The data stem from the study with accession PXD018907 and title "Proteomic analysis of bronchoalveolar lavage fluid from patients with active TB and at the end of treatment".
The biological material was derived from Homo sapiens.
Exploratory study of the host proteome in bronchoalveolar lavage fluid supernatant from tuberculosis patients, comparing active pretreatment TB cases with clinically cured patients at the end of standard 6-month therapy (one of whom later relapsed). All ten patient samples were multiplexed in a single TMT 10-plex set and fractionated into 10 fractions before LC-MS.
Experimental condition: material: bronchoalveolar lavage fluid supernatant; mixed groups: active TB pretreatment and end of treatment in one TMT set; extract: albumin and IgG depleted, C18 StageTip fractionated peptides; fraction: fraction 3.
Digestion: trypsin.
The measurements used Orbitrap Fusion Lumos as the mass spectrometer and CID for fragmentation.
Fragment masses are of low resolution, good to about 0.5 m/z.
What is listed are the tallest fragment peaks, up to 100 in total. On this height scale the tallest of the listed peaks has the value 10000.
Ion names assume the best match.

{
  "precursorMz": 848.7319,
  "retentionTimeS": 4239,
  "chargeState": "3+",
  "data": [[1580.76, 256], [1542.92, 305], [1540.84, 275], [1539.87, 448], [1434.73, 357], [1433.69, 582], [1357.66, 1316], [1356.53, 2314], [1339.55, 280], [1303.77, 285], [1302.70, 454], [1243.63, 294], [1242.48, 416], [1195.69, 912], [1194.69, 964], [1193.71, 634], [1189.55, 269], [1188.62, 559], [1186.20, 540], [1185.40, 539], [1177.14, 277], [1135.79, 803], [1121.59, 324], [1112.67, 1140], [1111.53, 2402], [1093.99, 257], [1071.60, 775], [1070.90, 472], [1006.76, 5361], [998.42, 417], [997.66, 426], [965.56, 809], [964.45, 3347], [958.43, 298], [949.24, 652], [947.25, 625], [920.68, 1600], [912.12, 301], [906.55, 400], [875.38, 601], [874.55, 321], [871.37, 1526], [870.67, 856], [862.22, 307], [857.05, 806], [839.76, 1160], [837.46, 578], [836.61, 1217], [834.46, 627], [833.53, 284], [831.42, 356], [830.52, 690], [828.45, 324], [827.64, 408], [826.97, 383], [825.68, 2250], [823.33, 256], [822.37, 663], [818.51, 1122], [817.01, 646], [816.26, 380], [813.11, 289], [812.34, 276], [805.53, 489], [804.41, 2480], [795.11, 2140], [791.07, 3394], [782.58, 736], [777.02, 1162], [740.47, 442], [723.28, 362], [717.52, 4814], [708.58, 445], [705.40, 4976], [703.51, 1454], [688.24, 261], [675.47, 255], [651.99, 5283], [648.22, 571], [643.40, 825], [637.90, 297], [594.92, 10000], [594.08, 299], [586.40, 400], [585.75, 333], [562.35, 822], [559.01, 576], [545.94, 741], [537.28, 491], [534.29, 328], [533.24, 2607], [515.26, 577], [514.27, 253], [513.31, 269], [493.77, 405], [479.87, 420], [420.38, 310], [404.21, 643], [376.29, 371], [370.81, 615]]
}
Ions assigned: {"y3+": 404.21, "y4+": 533.24, "y5+": 648.22, "y6+": 705.40, "y7+": 804.41, "y8+": 964.45, "y9+": 1111.53, "y10+": 1242.48, "y11+": 1356.53, "y18++": 1093.99, "b4+": 740.47, "b5+": 839.76, "b8+": 1188.62, "b8++": 594.92, "b9+": 1302.70, "b9++": 651.99, "b10+": 1433.69, "b10++": 717.52, "b11+": 1580.76, "b11++": 791.07, "b12++": 871.37, "b13++": 920.68, "b15++": 1006.76, "b17++": 1121.59, "y4-H2O+": 515.26, "y4+ iso1": 534.29, "y7+ iso1": 805.53, "y8+ iso1": 965.56, "y9+ iso1": 1112.67, "b8+ iso1": 1189.55, "y10+ iso1": 1243.63, "b9+ iso1": 1303.77, "y11+ iso1": 1357.66, "b10+ iso1": 1434.73}
Leading candidate: [TMT6plex]-QRPEVFSDNMFC[Carbamidomethyl]VGDETQR
ID confidence: near certain, 99%
Modified residues: a TMT 6/10/11-plex tag on the N-terminus and carbamidomethylation on C12
Formula: C104[13C]4H167N30[15N]O36S2
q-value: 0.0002
Protein match: Complement C1r subcomponent-like protein (C1RL, Q9NZP8)
Protein positions: 410-428
Protein's organism: Homo sapiens
Stretches of unproven order: R2-E4, F6-D8, Q18-R19